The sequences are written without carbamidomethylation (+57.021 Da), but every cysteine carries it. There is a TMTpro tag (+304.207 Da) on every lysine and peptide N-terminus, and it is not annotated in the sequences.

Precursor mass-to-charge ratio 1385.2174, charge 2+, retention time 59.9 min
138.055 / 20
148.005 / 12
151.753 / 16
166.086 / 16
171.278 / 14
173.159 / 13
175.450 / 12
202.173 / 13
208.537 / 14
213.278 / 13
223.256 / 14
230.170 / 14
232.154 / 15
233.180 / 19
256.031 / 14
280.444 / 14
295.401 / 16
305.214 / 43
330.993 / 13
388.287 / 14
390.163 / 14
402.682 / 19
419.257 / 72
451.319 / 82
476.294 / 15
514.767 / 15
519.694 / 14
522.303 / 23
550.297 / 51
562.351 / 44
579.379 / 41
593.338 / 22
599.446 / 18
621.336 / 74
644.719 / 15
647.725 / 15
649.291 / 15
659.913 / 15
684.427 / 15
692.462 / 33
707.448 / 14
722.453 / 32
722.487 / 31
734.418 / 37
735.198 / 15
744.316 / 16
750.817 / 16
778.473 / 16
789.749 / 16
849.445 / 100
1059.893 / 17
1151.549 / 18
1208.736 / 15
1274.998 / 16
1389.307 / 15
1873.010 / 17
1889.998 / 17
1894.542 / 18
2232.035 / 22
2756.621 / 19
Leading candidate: NMALDMGNEIDAQNQQIQK (high)
Modifications: only the fixed ones
Monoisotopic mass: 2768.4082 Da
Intensity explained: 46%
Cleavages seen: 9 of 18
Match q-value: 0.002
Source protein: Synaptosomal-associated protein 23 (Snap23, O70377)
Position in protein: 167-185
Measured neutral mass: 2768.420 Da
Interpreted peaks: whole tag at 305.214, b1 at 419.257, y1 at 451.319, a2 at 522.303, b2 at 550.297, y2-NH3 at 562.351, y2 at 579.379, a3 at 593.338, b3 at 621.336, y3 at 692.462, b4 at 734.418, b5 at 849.445, b8 at 1151.549

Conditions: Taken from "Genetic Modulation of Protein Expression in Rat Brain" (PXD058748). Taxon: Rattus norvegicus. The sample: material: whole brain. Enzyme: trypsin. Peptides were fragmented with HCD and the spectra were recorded on Orbitrap Fusion.